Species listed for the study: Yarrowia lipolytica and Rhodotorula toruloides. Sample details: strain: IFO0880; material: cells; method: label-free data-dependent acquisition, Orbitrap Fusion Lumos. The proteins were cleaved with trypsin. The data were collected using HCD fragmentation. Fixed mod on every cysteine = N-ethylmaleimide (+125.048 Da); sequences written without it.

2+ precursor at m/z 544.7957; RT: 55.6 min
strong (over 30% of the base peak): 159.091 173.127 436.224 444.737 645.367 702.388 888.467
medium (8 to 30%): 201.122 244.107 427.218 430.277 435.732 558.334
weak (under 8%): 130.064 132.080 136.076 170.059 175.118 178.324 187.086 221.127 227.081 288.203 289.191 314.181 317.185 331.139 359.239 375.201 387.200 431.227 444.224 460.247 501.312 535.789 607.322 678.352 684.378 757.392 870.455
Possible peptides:
1. SLWGSGAAALR - 0.99
PTMs: none
Formula: C48H77N15O14
Intensity explained: 90%
Backbone bonds with an ion: 9 of 10
Measured neutral mass: 1087.577 Da
Order not shown by the fragments: S1-L2
What each peak is: y1 175.118, y2 288.203, y3 359.239, y4 430.277, y5 501.312, y6 558.334, y7 645.367, y8 702.388, y9 888.467, y9++ 444.737, b2 201.122, b3 387.200, b4 444.224, y7-H2O++ 314.181, y8-H2O 684.378, y9-H2O 870.455, y9-H2O++ 435.732, y9-NH3++ 436.224, a2 173.127, parent-H2O++ 535.789, internal WG 244.107, internal WGS 331.139, imm W 159.091